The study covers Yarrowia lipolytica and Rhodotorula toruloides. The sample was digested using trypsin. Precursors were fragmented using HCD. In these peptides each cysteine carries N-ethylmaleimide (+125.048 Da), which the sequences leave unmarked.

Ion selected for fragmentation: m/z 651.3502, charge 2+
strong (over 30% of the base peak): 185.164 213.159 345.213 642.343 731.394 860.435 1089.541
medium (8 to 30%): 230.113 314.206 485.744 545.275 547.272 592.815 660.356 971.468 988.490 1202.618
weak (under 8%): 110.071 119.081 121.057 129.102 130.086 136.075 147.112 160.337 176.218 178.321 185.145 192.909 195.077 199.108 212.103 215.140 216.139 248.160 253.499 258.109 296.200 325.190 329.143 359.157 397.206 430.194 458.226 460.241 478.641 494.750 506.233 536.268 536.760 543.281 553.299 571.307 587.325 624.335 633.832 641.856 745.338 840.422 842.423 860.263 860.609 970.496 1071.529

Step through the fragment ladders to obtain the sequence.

From precursor m/z 651.3502 and charge 2+, the neutral mass comes to 1300.686 Da.

With water plus a proton (19.018) as the starting point, the y ladder from the C-terminus reads:
y1 147.112: +128.094 = K
y2 248.160: +101.048 = T
y3 345.213: +97.053 = P
y4 460.241: +115.028 = D
y5 547.272: +87.031 = S
y6 660.356: +113.084 = L/I
y7 731.394: +71.038 = A
y8 860.435: +129.041 = E
y9 988.490: +128.055 = Q
y10 1089.541: +101.051 = T
y11 1202.618: +113.077 = L/I
Beyond the last y ion, up to the whole peptide (MH+): 99.08 = V

b-ion ladder, read starting at the N-terminus, from a single proton (1.007):
b2 213.159: +212.152 = possibly L/I + V
b3 314.206: +101.047 = T
b5 571.307: +257.101 = possibly A + W, or E + Q
b6 642.343: +71.036 = A

matched_peptide = VLTQEAISDPTK; calculated_mass = 1300.687 Da. The ladders do not distinguish L from I.

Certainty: 99%
Ion assignments: y10 at 1089.54 | y8 at 860.44 | a2 at 185.16 | y3 at 345.21 | y7 at 731.39 | b2 at 213.16 | b6 at 642.34 | y5 at 547.27 | y9 at 988.49 | y6 at 660.36 | internal TQ at 230.11 | y10++ at 545.28 | y9-NH3 at 971.47 | y9-H2O++ at 485.74 | b3 at 314.21 | y11-H2O++ at 592.82 | y11 at 1202.62 | y4 at 460.24 | y10-H2O++ at 536.27 | internal TQE at 359.16 | internal TQEA at 430.19 | y8-H2O at 842.42 | y1 at 147.11 | b5-H2O at 553.30 | y10-NH3++ at 536.76 | internal TQ-H2O at 212.10 | b6-H2O at 624.34 | y1-H2O at 129.10 | internal QE at 258.11 | y9++ at 494.75 | y1-NH3 at 130.09 | b5 at 571.31 | internal LT at 215.14 | y10-H2O at 1071.53 | y2 at 248.16 | internal PT at 199.11 | b3-H2O at 296.20 | internal QEA at 329.14